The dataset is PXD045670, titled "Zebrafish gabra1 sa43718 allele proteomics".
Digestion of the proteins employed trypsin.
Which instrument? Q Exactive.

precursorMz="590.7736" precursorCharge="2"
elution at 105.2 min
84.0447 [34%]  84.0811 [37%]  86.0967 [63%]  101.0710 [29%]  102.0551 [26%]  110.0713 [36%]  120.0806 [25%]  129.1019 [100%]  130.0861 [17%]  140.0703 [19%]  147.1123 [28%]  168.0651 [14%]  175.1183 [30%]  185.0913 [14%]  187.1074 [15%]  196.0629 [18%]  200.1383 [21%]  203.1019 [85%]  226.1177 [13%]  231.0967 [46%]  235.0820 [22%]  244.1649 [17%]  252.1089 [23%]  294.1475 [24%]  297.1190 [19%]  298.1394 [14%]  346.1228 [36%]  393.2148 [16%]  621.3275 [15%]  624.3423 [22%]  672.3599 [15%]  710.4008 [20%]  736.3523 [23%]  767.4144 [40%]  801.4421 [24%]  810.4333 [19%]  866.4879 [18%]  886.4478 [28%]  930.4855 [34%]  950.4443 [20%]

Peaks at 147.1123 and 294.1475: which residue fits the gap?
The residue mass of methionine (M) with oxidation is 147.0354, which matches the gap of 147.0352.

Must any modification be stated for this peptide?
Yes, the following: oxidation on M9.

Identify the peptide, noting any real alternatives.
1. TEDVDVEVM(+15.99)K (confident)

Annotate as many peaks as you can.
- 147.1123: y1
- 294.1475: y2
- 393.2148: y3
- 621.3275: y5
- 736.3523: y6
- 950.4443: y8
- 231.0967: b2
- 346.1228: b3
- 129.1019: y1-H2O
- 130.0861: y1-NH3
- 886.4478: y8-CH4SO
- 203.1019: a2
- 84.0447: imm. E-H2O
- 84.0811: imm. K-NH3
- 102.0551: imm. E